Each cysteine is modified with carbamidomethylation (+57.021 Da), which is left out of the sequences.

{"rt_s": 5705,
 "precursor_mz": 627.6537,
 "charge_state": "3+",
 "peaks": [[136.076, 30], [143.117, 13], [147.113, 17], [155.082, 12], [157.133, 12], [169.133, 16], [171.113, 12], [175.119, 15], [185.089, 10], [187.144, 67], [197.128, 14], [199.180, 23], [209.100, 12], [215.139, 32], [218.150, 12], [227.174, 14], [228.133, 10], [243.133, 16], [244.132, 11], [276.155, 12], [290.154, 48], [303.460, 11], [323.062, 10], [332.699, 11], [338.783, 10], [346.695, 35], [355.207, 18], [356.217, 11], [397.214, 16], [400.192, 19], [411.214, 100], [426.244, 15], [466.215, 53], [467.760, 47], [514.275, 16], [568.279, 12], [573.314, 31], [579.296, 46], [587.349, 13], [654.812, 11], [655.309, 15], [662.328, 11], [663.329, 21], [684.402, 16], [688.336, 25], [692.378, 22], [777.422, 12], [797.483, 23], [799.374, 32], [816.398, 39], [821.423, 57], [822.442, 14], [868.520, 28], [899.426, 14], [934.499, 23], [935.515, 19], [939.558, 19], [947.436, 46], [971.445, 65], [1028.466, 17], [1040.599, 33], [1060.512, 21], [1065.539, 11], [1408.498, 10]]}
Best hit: GRDHLLELMQDFAHAK (0.99)
Mods: none
Molecular formula: C82H129N25O24S
Explained intensity: 57%
Bonds covered: 12 of 15
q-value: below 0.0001
Observed mass: 1879.939 Da
Order not shown by the fragments: G1-H4
Labelled peaks:
- y1, 147.113
- int. LL-CO, 199.180
- int. LE-CO, 215.139
- y2, 218.150
- int. LL, 227.174
- int. LE, 243.133
- b5++, 290.154
- b6++, 346.695
- y3, 355.207
- int. LLE, 356.217
- y7-NH3++, 400.192
- b7++, 411.214
- y4, 426.244
- b4, 466.215
- b8++, 467.760
- y5, 573.314
- b5, 579.296
- b11++, 654.812
- b11++ isotope, 655.309
- y6, 688.336
- b6, 692.378
- y7-NH3, 799.374
- y7, 816.398
- b7, 821.423
- b8, 934.499
- y8, 947.436
- y9, 1060.512
- b9, 1065.539

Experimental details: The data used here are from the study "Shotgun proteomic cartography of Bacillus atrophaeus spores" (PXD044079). The sample was sourced from Bacillus atrophaeus ATCC 9372. Sample details: strain: ATCC 9372; material: spores; extract: SDS-PAGE single band, trypsin digest. Protease for the digest: trypsin. The instrument used was Q Exactive HF.